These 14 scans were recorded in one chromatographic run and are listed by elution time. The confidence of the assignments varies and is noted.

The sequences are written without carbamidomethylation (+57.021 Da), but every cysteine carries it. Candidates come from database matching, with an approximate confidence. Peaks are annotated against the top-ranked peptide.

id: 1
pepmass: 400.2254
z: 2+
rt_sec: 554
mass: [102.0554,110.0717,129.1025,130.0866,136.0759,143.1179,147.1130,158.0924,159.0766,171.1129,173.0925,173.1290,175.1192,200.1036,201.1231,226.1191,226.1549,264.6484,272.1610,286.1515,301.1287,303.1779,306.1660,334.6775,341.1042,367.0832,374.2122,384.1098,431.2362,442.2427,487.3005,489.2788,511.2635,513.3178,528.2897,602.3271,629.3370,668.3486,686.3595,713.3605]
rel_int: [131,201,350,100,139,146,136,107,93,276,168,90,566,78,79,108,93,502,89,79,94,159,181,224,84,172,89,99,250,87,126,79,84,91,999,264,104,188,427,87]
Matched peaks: [(175.12, "y_1 +R"), (303.18, "y_2 +Q"), (431.24, "y_3 +Q"), (528.29, "y_4 +P"), (264.65, "y_4++"), (629.34, "y_5 +T"), (686.36, "y_6 +G"), (171.11, "b_2 +LG"), (272.16, "b_3 +T"), (158.09, "y_1-NH3"), (286.15, "y_2-NH3"), (511.26, "y_4-NH3"), (306.17, "y_5-H2O++"), (668.35, "y_6-H2O"), (334.68, "y_6-H2O++"), (143.12, "a_2"), (159.08, "internal GT"), (226.12, "internal PQ")]
Likeliest peptide: LGTPQQR
ID confidence: 99%
Modifications: none
Monoisotopic mass: 798.4348 Da
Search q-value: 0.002

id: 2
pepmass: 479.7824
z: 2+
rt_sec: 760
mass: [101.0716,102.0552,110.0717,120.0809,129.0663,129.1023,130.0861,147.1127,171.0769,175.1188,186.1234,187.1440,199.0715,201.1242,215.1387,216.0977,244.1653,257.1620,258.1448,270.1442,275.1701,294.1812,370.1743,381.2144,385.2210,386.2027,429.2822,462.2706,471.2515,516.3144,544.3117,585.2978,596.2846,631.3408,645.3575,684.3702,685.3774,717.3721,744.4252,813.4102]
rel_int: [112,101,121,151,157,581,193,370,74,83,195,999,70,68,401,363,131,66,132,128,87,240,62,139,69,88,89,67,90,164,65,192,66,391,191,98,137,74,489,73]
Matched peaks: none made
Likeliest peptide: unknown

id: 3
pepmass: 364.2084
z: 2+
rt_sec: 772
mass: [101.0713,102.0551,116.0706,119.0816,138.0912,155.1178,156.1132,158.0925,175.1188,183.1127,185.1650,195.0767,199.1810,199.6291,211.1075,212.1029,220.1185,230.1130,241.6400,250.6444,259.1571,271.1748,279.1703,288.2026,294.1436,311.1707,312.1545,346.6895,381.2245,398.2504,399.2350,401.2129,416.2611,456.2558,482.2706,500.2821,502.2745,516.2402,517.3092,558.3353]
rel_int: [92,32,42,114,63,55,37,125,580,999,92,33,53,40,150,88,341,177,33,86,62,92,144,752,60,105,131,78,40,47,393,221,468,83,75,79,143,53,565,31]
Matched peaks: none made
Likeliest peptide: unknown

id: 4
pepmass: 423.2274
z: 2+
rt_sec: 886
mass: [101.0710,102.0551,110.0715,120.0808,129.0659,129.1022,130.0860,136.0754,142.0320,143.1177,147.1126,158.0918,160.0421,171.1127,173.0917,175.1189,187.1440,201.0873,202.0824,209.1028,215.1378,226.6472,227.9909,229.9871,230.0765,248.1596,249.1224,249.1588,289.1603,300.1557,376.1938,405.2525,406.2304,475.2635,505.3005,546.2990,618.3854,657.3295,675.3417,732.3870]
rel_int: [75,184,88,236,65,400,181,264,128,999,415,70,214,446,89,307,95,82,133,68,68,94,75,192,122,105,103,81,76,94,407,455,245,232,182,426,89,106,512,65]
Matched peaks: [(175.12, "y_1 +R"), (289.16, "y_2 +N"), (376.19, "y_3 +S"), (475.26, "y_4 +V"), (546.30, "y_5 +A"), (675.34, "y_6 +E"), (171.11, "b_2 +GL"), (300.16, "b_3 +E"), (158.09, "y_1-NH3"), (657.33, "y_6-H2O"), (143.12, "a_2"), (173.09, "internal EA-CO"), (201.09, "internal EA"), (202.08, "internal SN"), (102.06, "E immonium")]
Likeliest peptide: GLEAVSNR
ID confidence: 99%
Modifications: none
Monoisotopic mass: 844.4403 Da
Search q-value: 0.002

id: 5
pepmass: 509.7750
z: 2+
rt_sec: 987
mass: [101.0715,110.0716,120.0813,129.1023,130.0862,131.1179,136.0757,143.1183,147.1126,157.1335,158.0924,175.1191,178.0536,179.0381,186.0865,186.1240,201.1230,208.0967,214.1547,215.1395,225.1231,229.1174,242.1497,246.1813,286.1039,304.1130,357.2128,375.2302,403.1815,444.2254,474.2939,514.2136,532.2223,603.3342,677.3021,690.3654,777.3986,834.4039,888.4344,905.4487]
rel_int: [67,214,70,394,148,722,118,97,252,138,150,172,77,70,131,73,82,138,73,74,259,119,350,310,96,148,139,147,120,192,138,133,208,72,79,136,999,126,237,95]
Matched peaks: [(147.11, "y_1 +K"), (246.18, "y_2 +V"), (474.29, "y_4 +VE"), (603.33, "y_5 +E"), (690.37, "y_6 +S"), (777.40, "y_7 +S"), (905.45, "y_8 +Q"), (242.15, "b_2 +LQ"), (129.10, "y_1-H2O"), (130.09, "y_1-NH3"), (357.21, "y_3-H2O"), (888.43, "y_8-NH3"), (444.23, "y_8-H2O++"), (225.12, "b_2-NH3"), (214.15, "a_2"), (201.12, "internal EV-CO"), (229.12, "internal EV"), (286.10, "internal SSE-H2O"), (304.11, "internal SSE"), (403.18, "internal SSEV"), (101.07, "Q immonium")]
Likeliest peptide: LQSSEVEVK
ID confidence: 99%
Modifications: none
Monoisotopic mass: 1017.5342 Da
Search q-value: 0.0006

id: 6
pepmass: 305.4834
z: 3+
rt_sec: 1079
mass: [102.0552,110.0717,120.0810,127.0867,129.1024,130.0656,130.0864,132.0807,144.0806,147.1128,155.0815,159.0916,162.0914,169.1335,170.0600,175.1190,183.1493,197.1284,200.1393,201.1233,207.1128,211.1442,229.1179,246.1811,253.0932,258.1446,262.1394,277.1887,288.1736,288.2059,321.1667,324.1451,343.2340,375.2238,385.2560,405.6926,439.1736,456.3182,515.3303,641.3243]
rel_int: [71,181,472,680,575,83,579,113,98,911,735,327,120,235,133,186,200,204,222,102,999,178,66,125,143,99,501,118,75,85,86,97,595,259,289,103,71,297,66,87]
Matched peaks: [(147.11, "y_1 +K"), (641.32, "y_5"), (321.17, "y_5++"), (129.10, "y_1-H2O"), (130.09, "y_1-NH3"), (258.14, "y_2-H2O"), (130.07, "y_2-NH3++"), (405.69, "y_6-NH3++"), (439.17, "internal WHD"), (102.06, "E immonium"), (110.07, "H immonium"), (159.09, "W immonium")]
Likeliest peptide: SWHDIEK
ID confidence: 90%
Modifications: none
Monoisotopic mass: 913.4294 Da
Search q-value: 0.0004

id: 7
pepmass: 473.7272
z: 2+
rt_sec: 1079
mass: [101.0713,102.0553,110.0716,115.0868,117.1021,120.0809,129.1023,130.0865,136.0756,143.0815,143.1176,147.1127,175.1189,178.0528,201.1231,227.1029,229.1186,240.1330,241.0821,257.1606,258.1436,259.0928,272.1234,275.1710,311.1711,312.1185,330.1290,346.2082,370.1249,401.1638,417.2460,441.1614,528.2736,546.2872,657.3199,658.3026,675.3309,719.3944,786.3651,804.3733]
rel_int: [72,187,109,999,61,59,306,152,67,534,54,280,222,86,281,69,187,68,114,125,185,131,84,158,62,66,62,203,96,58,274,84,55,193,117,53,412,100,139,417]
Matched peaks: [(175.12, "y_1 +R"), (417.25, "y_3 +EL"), (546.29, "y_4 +E"), (330.13, "b_3 +AEE"), (401.16, "b_4 +A"), (528.27, "y_4-H2O"), (312.12, "b_3-H2O"), (102.06, "E immonium")]
Likeliest peptide: AEEAEELR
ID confidence: 60%
Runners-up: DGVEIEER (confidence 10%); none of these (confidence 30%)
Another sequence also explains some of the peaks.

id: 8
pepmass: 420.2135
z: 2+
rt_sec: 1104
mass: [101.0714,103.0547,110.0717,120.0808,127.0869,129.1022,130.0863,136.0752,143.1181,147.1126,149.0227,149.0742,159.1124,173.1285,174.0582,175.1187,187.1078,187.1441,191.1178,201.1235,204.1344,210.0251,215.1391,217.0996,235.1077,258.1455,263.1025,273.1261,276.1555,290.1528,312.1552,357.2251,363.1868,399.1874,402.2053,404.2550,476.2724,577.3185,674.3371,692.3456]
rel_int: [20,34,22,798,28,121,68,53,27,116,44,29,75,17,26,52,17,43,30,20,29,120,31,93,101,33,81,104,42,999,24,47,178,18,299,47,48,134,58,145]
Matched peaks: [(147.11, "y_1 +K"), (276.16, "y_2 +E"), (363.19, "y_3 +S"), (476.27, "y_4 +I"), (577.32, "y_5 +T"), (692.35, "y_6 +D"), (263.10, "b_2 +FD"), (129.10, "y_1-H2O"), (130.09, "y_1-NH3"), (258.15, "y_2-H2O"), (674.34, "y_6-H2O"), (235.11, "a_2"), (173.13, "internal IS-CO"), (187.14, "internal TI-CO"), (201.12, "internal IS"), (215.14, "internal TI"), (120.08, "F immonium")]
Likeliest peptide: FDTISEK
ID confidence: 90%
Modifications: none
Monoisotopic mass: 838.4072 Da
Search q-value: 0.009

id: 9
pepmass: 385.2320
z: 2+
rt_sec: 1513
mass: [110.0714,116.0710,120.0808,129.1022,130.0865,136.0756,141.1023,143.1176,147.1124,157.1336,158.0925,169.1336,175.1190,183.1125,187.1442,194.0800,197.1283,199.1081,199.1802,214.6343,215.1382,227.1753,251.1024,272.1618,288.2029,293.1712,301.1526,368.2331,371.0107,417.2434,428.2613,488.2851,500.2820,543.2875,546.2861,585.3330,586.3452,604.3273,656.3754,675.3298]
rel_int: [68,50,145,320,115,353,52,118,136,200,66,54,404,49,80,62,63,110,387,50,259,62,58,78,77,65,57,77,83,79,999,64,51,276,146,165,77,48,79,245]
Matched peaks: [(175.12, "y_1 +R"), (428.26, "y_4 +PVG"), (214.63, "y_4++"), (656.38, "y_6 +VE"), (158.09, "y_1-NH3")]
Likeliest peptide: LVEPVGR
ID confidence: 30%
Runners-up: none of these (confidence 70%)

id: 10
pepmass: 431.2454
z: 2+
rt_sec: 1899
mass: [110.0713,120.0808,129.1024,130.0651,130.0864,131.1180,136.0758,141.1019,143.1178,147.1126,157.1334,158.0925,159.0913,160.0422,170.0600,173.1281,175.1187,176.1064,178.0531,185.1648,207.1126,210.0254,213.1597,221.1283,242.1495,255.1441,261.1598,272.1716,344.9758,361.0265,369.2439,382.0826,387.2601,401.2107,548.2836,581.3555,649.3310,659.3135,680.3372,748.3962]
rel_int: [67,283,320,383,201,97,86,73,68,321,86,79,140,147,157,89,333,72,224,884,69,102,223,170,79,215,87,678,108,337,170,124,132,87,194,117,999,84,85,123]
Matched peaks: [(175.12, "y_1 +R"), (272.17, "y_2 +P"), (401.21, "y_3 +E"), (548.28, "y_4 +F"), (649.33, "y_5 +T"), (748.40, "y_6 +V"), (213.16, "b_2 +LV"), (158.09, "y_1-NH3"), (255.14, "y_2-NH3"), (185.16, "a_2"), (120.08, "F immonium")]
Likeliest peptide: LVTFEPR
ID confidence: 99%
Modifications: none
Monoisotopic mass: 860.4756 Da
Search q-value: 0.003

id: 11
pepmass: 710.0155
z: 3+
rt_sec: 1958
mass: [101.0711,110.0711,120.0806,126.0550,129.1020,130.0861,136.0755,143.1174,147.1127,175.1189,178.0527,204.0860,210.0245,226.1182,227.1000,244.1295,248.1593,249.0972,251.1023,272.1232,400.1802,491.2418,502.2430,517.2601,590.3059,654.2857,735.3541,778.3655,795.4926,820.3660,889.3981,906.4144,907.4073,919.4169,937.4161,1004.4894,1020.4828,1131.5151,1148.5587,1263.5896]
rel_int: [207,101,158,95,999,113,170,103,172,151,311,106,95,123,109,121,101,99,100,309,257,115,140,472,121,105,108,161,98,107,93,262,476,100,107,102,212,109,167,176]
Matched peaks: [(147.11, "y_1 +K"), (517.26, "y_5"), (778.37, "y_7 +NF"), (906.41, "y_8 +Q"), (502.24, "y_9++ +P"), (654.29, "b_6"), (129.10, "y_1-H2O"), (130.09, "y_1-NH3"), (244.13, "y_2-H2O"), (889.40, "y_8-NH3"), (735.35, "b_7-H2O"), (101.07, "Q immonium"), (110.07, "H immonium"), (120.08, "F immonium")]
Likeliest peptide: ESVNSHVTTLGPQNFPASDK
ID confidence: 90%
Modifications: none
Monoisotopic mass: 2127.0233 Da
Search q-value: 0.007

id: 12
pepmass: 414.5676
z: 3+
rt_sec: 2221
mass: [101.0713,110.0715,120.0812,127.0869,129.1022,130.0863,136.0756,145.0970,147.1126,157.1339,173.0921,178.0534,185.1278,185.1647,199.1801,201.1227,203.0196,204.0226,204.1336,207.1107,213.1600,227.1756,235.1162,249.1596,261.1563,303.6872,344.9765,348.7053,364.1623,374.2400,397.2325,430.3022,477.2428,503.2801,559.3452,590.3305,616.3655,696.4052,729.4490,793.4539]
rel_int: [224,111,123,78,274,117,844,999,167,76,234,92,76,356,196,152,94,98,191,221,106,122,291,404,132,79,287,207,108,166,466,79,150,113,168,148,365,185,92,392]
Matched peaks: [(147.11, "y_1 +K"), (204.13, "y_2 +G"), (430.30, "y_4 +LL"), (559.35, "y_5 +E"), (696.41, "y_6 +H"), (348.71, "y_6++"), (793.45, "y_7 +P"), (397.23, "y_7++"), (173.09, "b_2 +TA"), (129.10, "y_1-H2O"), (130.09, "y_1-NH3"), (145.10, "a_2"), (199.18, "internal LL-CO"), (227.18, "internal LL"), (364.16, "internal PHE"), (477.24, "internal LPHE"), (590.33, "internal PHELL"), (110.07, "H immonium"), (136.08, "Y immonium")]
Likeliest peptide: TAYLPHELLGK
ID confidence: 99%
Modifications: none
Monoisotopic mass: 1240.6816 Da
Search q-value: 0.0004

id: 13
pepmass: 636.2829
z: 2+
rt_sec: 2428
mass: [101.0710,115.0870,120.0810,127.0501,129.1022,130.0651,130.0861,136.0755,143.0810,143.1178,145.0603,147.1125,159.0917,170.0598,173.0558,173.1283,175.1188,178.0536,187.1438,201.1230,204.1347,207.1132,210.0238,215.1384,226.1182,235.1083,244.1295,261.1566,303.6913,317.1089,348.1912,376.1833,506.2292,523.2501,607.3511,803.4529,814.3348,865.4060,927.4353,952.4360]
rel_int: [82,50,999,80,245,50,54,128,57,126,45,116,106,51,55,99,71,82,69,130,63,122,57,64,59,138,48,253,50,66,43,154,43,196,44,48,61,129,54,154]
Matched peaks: [(147.11, "y_1 +K"), (261.16, "y_2 +N"), (376.18, "y_3 +D"), (523.25, "y_4 +F"), (865.41, "y_7 +NDI"), (952.44, "y_8 +S"), (173.06, "b_2 +GD"), (129.10, "y_1-H2O"), (130.09, "y_1-NH3"), (244.13, "y_2-NH3"), (506.23, "y_4-NH3"), (145.06, "a_2"), (207.11, "internal FS-CO"), (235.11, "internal FS"), (317.11, "internal SND"), (120.08, "F immonium")]
Likeliest peptide: GDFSNDIFDNK
ID confidence: 99%
Modifications: none
Monoisotopic mass: 1270.5466 Da
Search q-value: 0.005

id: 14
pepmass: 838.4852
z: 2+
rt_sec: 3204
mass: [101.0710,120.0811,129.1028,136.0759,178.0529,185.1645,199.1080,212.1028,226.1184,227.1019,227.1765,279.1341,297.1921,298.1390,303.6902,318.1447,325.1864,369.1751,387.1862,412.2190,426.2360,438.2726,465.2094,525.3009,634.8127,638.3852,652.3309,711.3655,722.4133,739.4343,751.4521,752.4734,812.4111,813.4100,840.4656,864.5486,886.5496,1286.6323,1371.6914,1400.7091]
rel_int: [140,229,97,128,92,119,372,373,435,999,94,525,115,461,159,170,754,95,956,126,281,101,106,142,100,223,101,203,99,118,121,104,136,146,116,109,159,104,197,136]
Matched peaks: none made
Likeliest peptide: no peptide assigned

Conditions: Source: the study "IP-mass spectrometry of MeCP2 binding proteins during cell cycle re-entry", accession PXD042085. organism=Mus musculus. Recorded for this sample: strain: NIH3T3; material: cells; time: 9 hours. The protein sample was treated with trypsin for digestion. Source instrument: Q Exactive.